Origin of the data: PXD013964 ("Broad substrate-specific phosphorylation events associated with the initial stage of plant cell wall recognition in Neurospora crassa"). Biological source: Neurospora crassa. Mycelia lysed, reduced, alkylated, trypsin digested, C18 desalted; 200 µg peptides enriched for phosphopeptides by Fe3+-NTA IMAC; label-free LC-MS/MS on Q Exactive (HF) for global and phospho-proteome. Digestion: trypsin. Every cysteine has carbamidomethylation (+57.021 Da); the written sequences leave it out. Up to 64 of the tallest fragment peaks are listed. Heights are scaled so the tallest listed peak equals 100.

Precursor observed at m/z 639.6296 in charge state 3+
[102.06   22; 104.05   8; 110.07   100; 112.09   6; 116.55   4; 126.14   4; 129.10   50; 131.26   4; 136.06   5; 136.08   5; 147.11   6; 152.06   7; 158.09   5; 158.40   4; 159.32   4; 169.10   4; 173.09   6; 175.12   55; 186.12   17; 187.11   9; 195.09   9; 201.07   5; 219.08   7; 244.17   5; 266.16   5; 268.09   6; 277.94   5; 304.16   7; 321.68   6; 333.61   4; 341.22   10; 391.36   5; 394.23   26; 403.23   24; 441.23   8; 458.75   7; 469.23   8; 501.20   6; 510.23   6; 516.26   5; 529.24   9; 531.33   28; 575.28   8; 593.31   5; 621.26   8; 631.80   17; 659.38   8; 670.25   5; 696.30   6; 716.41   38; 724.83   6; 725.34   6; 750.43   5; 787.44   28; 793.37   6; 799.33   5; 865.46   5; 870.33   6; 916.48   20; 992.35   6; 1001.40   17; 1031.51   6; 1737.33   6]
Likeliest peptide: MSLHGESGSDEAGQKVER
Probability correct: 0.99
PTMs: none
Precursor error: -1.3 ppm
Matched intensity: 67%
Cleavages seen: 14 of 17
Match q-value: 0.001
Protein: Small ribosomal subunit protein eS1 (rps1, Q871N9)
Location: 229-246
Organism: Neurospora crassa
Stretches of unproven order: M1-S2, G5-E6, S7-G8
Interpreted peaks:
[102.06   22 <Imm-E>; 104.05   8 <Imm-M>; 110.07   100 <Imm-H>; 112.09   6 <Imm-R-NH3>; 116.55   4 <n/a>; 126.14   4 <n/a>; 129.10   50 <n/a>; 131.26   4 <n/a>; 136.06   5 <n/a>; 136.08   5 <n/a>; 147.11   6 <n/a>; 152.06   7 <n/a>; 158.09   5 <y1-NH3>; 158.40   4 <n/a>; 159.32   4 <n/a>; 169.10   4 <n/a>; 173.09   6 <n/a>; 175.12   55 <y1>; 186.12   17 <n/a>; 187.11   9 <n/a>; 195.09   9 <int(HG)>; 201.07   5 <b2-H2O>; 219.08   7 <b2>; 244.17   5 <n/a>; 266.16   5 <y4^2>; 268.09   6 <n/a>; 277.94   5 <n/a>; 304.16   7 <y2>; 321.68   6 <y5-NH3^2>; 333.61   4 <n/a>; 341.22   10 <n/a>; 391.36   5 <n/a>; 394.23   26 <y7^2>; 403.23   24 <y3>; 441.23   8 <n/a>; 458.75   7 <y8^2>; 469.23   8 <b4>; 501.20   6 <b10^2>; 510.23   6 <n/a>; 516.26   5 <y9^2>; 529.24   9 <y15^3>; 531.33   28 <y4>; 575.28   8 <n/a>; 593.31   5 <n/a>; 621.26   8 <n/a>; 631.80   17 <y12^2>; 659.38   8 <y5>; 670.25   5 <n/a>; 696.30   6 <n/a>; 716.41   38 <y6>; 724.83   6 <y14^2>; 725.34   6 <n/a>; 750.43   5 <n/a>; 787.44   28 <y7>; 793.37   6 <y15^2>; 799.33   5 <b8>; 865.46   5 <n/a>; 870.33   6 <n/a>; 916.48   20 <y8>; 992.35   6 <n/a>; 1001.40   17 <b10>; 1031.51   6 <y9>; 1737.33   6 <n/a>]